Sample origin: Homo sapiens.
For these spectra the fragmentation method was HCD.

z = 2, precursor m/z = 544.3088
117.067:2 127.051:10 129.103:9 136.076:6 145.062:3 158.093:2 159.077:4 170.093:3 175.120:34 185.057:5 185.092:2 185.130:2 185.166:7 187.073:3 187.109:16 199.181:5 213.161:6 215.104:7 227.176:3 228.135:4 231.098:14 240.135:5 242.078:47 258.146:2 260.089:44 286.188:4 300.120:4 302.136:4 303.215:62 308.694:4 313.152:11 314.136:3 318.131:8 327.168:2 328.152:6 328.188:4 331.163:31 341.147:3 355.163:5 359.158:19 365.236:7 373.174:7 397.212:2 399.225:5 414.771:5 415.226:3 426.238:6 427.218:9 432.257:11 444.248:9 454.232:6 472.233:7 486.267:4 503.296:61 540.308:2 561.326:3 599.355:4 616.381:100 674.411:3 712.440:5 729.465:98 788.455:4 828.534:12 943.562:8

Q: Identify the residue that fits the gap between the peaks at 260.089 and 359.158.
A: A gap of 99.069 fits valine (V), residue mass 99.068.

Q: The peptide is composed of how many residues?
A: Residues: 10.

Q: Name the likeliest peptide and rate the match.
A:
* GSDVLLAEKR (firm)

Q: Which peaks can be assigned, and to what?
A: 616.381: y5, 729.465: y6, 303.215: y2, 503.296: y4, 242.078: b3-H2O, 260.089: b3, 175.120: y1, 331.163: a4, 359.158: b4, 187.109: internal-DV-CO, 828.534: y7, 432.257: y3, 127.051: b2-H2O, 943.562: y8, 185.166: internal-VL-CO, 365.236: y6^2, 215.104: internal-DV, 213.161: internal-VL, 454.232: b5-H2O, 240.135: internal-EK-H2O, 414.771: y7^2, 712.440: y6-NH3, 199.181: internal-LL-CO, 486.267: y4-NH3, 599.355: y5-NH3, 286.188: y2-NH3, 308.694: y5^2, 302.136: internal-SDV, 328.188: internal-DVL, 227.176: internal-LL, 341.147: b4-H2O, 145.062: b2, 158.093: y1-NH3, 185.130: internal-LA, 117.067: a2, 258.146: internal-EK

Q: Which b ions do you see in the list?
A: b2, b3 and b4.

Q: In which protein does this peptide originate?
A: TBC1 domain family member 25 (TBC1D25, Q3MII6), residues 146 to 155.

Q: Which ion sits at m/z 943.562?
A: You are looking at y8 at m/z 943.562, which corresponds to the last 8 residues (DVLLAEKR), charge 1+.